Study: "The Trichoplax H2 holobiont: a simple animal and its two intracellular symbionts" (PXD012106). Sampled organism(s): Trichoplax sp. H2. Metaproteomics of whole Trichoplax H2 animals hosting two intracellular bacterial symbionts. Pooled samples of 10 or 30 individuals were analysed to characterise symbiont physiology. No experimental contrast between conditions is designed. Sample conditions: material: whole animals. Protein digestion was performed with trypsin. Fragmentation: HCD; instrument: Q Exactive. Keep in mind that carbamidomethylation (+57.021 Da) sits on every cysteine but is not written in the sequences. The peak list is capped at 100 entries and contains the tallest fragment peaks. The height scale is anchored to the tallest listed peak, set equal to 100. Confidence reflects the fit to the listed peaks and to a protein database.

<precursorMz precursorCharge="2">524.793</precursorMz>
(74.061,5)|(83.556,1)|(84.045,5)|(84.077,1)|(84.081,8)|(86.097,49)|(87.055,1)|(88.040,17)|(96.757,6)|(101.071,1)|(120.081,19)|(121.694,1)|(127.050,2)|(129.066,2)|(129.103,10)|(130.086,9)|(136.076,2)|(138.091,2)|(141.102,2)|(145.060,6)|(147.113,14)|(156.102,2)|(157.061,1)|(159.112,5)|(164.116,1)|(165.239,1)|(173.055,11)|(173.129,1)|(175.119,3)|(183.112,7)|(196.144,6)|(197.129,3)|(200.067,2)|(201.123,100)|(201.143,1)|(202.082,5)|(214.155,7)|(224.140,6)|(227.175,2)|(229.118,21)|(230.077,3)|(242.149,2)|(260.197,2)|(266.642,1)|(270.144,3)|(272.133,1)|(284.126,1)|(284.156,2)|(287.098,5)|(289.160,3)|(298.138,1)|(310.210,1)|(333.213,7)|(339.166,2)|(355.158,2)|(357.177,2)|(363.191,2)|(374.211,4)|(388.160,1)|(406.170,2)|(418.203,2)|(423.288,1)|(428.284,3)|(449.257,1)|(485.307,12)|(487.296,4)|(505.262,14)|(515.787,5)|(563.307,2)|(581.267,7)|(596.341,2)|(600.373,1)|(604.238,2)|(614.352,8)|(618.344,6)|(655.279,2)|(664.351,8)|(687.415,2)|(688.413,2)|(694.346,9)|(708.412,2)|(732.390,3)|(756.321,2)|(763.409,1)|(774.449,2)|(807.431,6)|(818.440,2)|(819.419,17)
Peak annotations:
- y1, 175.119
- y2, 289.160
- y3, 418.203
- y4, 581.267
- y5, 694.346
- y6, 807.431
- b2, 242.149
- y2-17, 272.133
- y5-17^2, 339.166
- b2-18, 224.140
- b5-17, 614.352
- a1, 101.071
- a2, 214.155
- precursor-18^2, 515.787
- imm. E-18, 84.045
- imm. L/I, 86.097
- imm. N, 87.055
- imm. Y, 136.076
Peptide matches: {"QLILYENR": "99%"}
Modified residues: none
Molecular formula: C47H77N13O14
Matched intensity: 23%
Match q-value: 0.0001
Looks chimeric with: DGGGFEGPALK (2+), giving y1 147.113, b2 173.055, b3 230.077, y2 260.197, b4 287.098, y4 428.284, y5 485.307, y8 818.440